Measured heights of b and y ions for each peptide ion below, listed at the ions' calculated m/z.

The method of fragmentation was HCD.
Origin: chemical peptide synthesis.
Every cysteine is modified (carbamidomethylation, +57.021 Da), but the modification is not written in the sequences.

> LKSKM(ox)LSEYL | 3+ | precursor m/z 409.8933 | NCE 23
132.102 100 y1
242.186 12 b2
295.165 9 y2
402.736 4 b7^2+
467.257 57 b8^2+
548.789 66 b9^2+
717.433 6 b6
933.507 20 b8

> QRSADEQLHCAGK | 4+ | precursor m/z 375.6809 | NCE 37
147.113 50 y1
204.134 78 y2
275.171 36 y3
285.167 25 b2
286.634 65 y5^2+
343.176 22 y6^2+
372.199 20 b3
435.202 100 y4
443.236 27 b4
558.263 18 b5
572.261 63 y5
685.345 20 y6
687.306 38 b6

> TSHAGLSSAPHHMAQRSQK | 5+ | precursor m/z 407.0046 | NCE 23
147.113 1 y1
326.146 1 b3
327.664 2 b7^2+
329.171 4 y8^3+
374.858 4 y9^3+
407.209 100 y10^3+
424.724 2 y7^2+
430.888 11 y11^3+
454.204 7 b5
459.898 21 y12^3+
488.909 39 y13^3+
493.253 9 y8^2+
526.604 1 y14^3+
545.611 1 y15^3+
561.783 3 y9^2+
567.289 5 b6
569.290 2 y16^3+
610.309 17 y10^2+
645.828 4 y11^2+
689.344 4 y12^2+
732.860 3 y13^2+
848.441 1 y7

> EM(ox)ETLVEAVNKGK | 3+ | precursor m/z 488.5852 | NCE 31
147.113 15 y1
204.134 12 y2
273.174 9 y5^2+
277.085 14 b2
308.692 29 y6^2+
332.229 17 y3
373.214 17 y7^2+
406.128 4 b3
422.748 32 y8^2+
446.272 45 y4
479.290 21 y9^2+
507.176 11 b4
529.814 27 y10^2+
545.341 41 y5
594.335 57 y11^2+
616.378 76 y6
620.260 23 b5
719.328 6 b6
745.420 100 y7
844.489 29 y8
957.573 6 y9

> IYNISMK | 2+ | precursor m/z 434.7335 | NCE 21
147.113 3 y1
277.155 27 b2
278.153 6 y2
296.660 1 y5^2+
365.185 10 y3
378.191 2 y6^2+
391.198 6 b3
478.269 9 y4
504.282 1 b4
591.314 1 b5
592.312 100 y5
722.354 1 b6
755.376 72 y6

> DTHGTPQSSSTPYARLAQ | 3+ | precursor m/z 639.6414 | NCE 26
147.076 11 y1
218.114 3 y2
305.135 1 b6^2+
354.141 2 b3
369.164 6 b7^2+
409.730 57 y7^2+
411.162 1 b4
412.680 13 b8^2+
456.196 6 b9^2+
460.253 8 y8^2+
487.299 2 y4
499.712 1 b10^2+
503.769 1 y9^2+
512.210 13 b5
550.236 2 b11^2+
558.336 8 y5
609.263 1 b6
703.357 1 y13^2+
721.399 10 y6
737.321 11 b7
793.863 2 b15^2+
818.452 100 y7
824.353 6 b8
850.405 4 b16^2+
850.921 2 y16^2+
885.924 8 b17^2+
911.385 5 b9
919.500 8 y8
998.417 3 b10
1006.532 6 y9
1093.564 2 y10
1099.465 6 b11
1180.596 1 y11

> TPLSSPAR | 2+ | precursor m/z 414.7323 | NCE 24
175.119 3 y1
199.108 20 b2
215.624 1 y4^2+
312.192 13 b3
315.682 6 y6^2+
343.209 7 y3
364.208 100 y7^2+
399.224 6 b4
430.241 18 y4
486.256 2 b5
517.273 50 y5
630.357 40 y6
654.346 1 b7
727.410 5 y7